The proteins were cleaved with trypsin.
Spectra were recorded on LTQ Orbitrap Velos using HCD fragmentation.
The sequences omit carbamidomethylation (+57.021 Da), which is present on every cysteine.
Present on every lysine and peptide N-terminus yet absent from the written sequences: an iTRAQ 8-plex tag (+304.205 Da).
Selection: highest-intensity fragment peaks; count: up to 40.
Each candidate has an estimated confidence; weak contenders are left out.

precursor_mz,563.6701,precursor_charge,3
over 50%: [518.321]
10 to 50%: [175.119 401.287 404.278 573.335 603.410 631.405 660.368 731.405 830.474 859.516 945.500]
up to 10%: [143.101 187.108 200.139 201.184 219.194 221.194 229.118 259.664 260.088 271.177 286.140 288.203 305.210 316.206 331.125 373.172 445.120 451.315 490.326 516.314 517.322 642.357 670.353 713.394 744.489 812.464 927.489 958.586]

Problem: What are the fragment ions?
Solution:
y_1+ +R	175.119
y_2+ +I	288.203
y_3+ +L	401.287
y_4+ +D	516.314
y_5+ +G	573.335
y_6+ +S	660.368
y_7+ +A	731.405
y_8+ +V	830.474
y_9+ +D	945.500
b_1+ +V	404.278
b_2+ +N	518.321
b_3+ +I	631.405
b_4+ +L	744.489
b_5+ +D	859.516
b_6+ +V	958.586
y_2-NH3+	271.177
y_6-H2O+	642.357
y_7-H2O+	713.394
y_8-H2O+	812.464
y_9-H2O+	927.489
a_2+	490.326
a_3+	603.410
LD internal	229.118
SGD internal	260.088
DVA internal	286.140
ASGD internal	331.125
DVAS internal	373.172
whole tag	305.210

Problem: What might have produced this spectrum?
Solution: VNILDVASGDLIR (prob. 0.90)

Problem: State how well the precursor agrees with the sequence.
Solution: We calculate m/z 563.6665, so the error is +6.5 ppm.